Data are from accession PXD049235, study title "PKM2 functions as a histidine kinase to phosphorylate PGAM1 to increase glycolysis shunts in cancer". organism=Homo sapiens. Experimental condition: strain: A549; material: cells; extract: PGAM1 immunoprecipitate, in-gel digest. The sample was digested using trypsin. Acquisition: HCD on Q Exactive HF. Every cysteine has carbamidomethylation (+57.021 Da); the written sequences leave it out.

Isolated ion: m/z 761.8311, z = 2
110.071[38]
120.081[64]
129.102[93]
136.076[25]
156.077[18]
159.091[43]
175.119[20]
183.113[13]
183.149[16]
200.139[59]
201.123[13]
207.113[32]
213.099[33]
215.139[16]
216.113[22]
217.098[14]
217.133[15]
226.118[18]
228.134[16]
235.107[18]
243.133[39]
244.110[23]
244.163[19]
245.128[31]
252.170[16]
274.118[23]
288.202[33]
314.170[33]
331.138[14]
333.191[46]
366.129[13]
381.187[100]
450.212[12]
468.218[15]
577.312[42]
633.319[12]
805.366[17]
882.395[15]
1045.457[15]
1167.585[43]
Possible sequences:
1) FSGWYDADLSPAGH, 99%
Mods: none
Formula: C70H91N17O22
Precursor mass error: -3.2 ppm
Explained intensity: 50%
Source protein: Phosphoglycerate mutase 1 (PGAM1, P18669)
Position in protein: 22-35
Order taken from the database: F1-S2, G3-W4, D6-L9, P11-A12
Matched peaks:
110.071: H immonium
120.081: F immonium
136.076: Y immonium
156.077: y1
159.091: W immonium
183.113: int LS-H2O
201.123: int LS
207.113: a2
213.099: y2
216.113: int GW-CO
217.098: b2-H2O
226.118: int PAG
235.107: b2
244.110: int GW
274.118: b3-H2O
331.138: int SGW
381.187: y4
450.212: y5-H2O
468.218: y5
882.395: y9
1045.457: y10